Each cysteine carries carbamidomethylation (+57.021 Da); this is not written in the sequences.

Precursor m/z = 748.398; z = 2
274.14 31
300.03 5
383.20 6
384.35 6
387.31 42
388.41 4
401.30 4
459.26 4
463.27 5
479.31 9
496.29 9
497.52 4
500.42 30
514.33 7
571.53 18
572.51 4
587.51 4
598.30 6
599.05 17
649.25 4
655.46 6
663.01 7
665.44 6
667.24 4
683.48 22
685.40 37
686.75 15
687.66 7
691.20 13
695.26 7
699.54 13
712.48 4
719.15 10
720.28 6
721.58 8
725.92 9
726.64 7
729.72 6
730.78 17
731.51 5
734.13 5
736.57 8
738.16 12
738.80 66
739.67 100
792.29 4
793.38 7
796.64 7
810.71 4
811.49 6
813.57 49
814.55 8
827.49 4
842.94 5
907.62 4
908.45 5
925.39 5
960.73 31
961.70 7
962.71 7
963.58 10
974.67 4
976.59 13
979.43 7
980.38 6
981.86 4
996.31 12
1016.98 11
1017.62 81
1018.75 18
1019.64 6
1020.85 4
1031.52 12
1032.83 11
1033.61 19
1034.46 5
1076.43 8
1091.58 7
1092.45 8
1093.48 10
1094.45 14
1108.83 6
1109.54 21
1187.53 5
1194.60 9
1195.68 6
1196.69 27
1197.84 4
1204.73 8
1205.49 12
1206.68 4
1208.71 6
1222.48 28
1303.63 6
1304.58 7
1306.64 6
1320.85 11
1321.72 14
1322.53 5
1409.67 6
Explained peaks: b4 387.31, b4 isotope 388.41, y4 or b5 500.42, b6 or y5 571.53, precursor-H2O++ 739.67, b8-H2O 810.71, b8-NH3 811.49, y10 1109.54, b13 1321.72, b13 isotope 1322.53
Possible peptides:
1) ISGEIATRPAPP(ox)DR	fair, 75%
2) ISGEIATRPAP(ox)PDR	speculative, 15%
3) ISGEIATRP(ox)APPDR	speculative, 5%
The fragments leave the site open.
Protein: Cadherin-23 (CDH23, Q9H251); Residues: 1581-1594; Protein's organism: Homo sapiens; Precursor neutral mass: 1494.781 Da

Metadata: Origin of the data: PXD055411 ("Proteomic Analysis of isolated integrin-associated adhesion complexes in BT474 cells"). Organism of origin: Homo sapiens. Sample details: strain: BT474; material: isolated integrin-associated adhesion complexes. MS instrument: LTQ FT. The fragment scans are low resolution (about ±0.5 m/z).